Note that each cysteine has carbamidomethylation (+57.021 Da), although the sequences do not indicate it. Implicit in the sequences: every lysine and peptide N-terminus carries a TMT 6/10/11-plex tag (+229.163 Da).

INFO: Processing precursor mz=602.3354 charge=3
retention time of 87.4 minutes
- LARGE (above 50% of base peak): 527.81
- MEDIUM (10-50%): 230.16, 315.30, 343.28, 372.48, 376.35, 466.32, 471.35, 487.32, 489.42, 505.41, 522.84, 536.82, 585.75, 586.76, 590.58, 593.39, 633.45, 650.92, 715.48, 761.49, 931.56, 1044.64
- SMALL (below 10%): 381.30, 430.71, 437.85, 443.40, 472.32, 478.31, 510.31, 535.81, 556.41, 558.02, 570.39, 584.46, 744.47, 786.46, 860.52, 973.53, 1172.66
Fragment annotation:
b_1 343.28
b_2 471.35
b_7++ 522.84
b_10++ 715.48
y_1 376.35
b_6 931.56
b_6++ 466.32
y_2 505.41
y_3 633.45
b_7 1044.64
b_9++ 650.92
a_1 315.30
y_4 761.49
y_2-H2O 487.32
y_5++ 437.85
b_5++ 430.71
y_4++ 381.30
b_8 1172.66
b_5 860.52
y_4-NH3 744.47
b_2 M+1 472.32
a_2 443.40
Sequence: LQEEMALQQEK
Match confidence: 99%
Runners-up: none close
Modifications: only the fixed ones
Elemental formula: C72[13C]8H135N17[15N]2O25S
Mass error: +2.1 ppm
Share of listed intensity explained: 54%
Bonds covered: 8 of 10
Protein match: Centriolin (CNTRL, Q7Z7A1)

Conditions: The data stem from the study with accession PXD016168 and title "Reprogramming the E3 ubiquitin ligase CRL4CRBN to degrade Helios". The sample was obtained from Homo sapiens. The sample: run type: fraction series; strain: Jurkat; material: cells; health: T-cell acute lymphoblastic leukemia cell line; time: 4 hours; tmt channels: vehicle (DMSO) x3, ALV1 1 µM, ALV2 1 µM; fraction: 15. The peptides result from digestion with trypsin. Mass spectrometer Orbitrap Fusion Lumos, fragmentation CID. Fragment tolerance: 0.5 m/z.